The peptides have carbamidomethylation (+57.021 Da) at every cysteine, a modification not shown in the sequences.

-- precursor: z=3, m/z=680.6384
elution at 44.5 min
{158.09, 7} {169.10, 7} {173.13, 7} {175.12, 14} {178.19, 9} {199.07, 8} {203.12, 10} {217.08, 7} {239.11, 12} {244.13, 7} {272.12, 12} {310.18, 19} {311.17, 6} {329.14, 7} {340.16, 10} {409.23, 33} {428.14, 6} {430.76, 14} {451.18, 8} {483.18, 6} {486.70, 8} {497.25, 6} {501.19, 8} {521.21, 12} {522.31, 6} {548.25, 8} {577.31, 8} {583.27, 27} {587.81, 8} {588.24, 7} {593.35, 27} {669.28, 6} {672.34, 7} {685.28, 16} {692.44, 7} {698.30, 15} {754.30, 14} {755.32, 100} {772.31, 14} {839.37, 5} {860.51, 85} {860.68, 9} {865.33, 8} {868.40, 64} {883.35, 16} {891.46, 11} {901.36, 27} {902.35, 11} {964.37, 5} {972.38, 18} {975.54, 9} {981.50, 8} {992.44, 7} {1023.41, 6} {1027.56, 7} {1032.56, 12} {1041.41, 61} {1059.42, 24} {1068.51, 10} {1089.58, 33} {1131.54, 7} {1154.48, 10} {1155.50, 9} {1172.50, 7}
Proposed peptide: THTDTESEASILGDSGEYK - near certain
Theoretical neutral mass: 2038.8967 Da | Precursor error: -1.6 ppm | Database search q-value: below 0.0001 | Taxon: Homo sapiens | Observed mass: 2038.893 Da
Assigned peaks:
y7: 755.32
y8: 868.40
b10-H2O: 1041.41
b8: 901.36
y5: 583.27
b10: 1059.42
y2: 310.18
b9: 972.38
b8-H2O: 883.35
b6: 685.28
y6: 698.30
b7-H2O: 754.30
b7: 772.31
b10-H2O²⁺: 521.21
b2: 239.11
b11-H2O: 1154.48
y10: 1068.51
b3: 340.16
internal-TD-H2O: 199.07
y9: 981.50
b9²⁺: 486.70
b8²⁺: 451.18
b11: 1172.50
internal-TD: 217.08

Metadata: In terms of species, the sample is from Homo sapiens. Conditions of this sample: material: retinal pigment epithelium, organelle-enriched fraction; clinical group: early AMD (Minnesota Grading System stage 2). The proteins underwent trypsin digestion. The peptides were measured on Orbitrap Fusion Lumos.